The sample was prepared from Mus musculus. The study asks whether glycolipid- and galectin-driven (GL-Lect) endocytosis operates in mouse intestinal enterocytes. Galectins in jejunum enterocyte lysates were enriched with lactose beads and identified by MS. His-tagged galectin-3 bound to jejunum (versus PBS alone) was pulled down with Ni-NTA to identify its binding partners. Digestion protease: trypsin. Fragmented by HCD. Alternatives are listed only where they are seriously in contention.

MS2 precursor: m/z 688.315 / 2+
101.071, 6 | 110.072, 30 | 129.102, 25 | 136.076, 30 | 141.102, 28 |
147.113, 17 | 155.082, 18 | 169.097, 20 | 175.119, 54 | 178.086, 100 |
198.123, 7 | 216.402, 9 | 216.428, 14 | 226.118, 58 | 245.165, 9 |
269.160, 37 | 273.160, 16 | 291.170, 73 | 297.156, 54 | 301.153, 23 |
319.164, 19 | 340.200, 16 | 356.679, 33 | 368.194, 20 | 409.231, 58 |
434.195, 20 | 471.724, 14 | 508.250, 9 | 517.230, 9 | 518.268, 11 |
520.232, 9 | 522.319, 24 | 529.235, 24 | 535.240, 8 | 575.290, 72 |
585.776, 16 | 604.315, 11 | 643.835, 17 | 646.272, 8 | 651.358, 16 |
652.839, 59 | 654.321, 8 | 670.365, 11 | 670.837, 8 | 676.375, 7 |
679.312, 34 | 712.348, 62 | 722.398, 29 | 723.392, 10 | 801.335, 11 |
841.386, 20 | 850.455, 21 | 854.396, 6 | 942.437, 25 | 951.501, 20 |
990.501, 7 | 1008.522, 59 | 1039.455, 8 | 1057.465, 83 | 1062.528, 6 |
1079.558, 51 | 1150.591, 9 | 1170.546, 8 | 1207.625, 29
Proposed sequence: (ac)-YIDTEHGGSQAR
How sure: moderate
Interpreted peaks:
| m/z | ion |
|---|---|
| 101.071 | Imm-Q |
| 110.072 | Imm-H |
| 136.076 | Imm-Y |
| 175.119 | y1 |
| 178.086 | a1 |
| 291.170 | a2 |
| 301.153 | b2-H2O |
| 319.164 | b2 |
| 356.679 | y7²⁺ |
| 434.195 | b3 |
| 471.724 | y9²⁺ |
| 517.230 | b4-H2O |
| 518.268 | y5 |
| 520.232 | y10-H2O²⁺ |
| 529.235 | y10²⁺ |
| 535.240 | b4 |
| 575.290 | y6 |
| 585.776 | y11²⁺ |
| 646.272 | b5-H2O |
| 679.312 | parent-H2O²⁺ |
| 712.348 | y7 |
| 801.335 | b6 |
| 841.386 | y8 |
| 942.437 | y9 |
| 1039.455 | y10-H2O |
| 1057.465 | y10 |
| 1170.546 | y11 |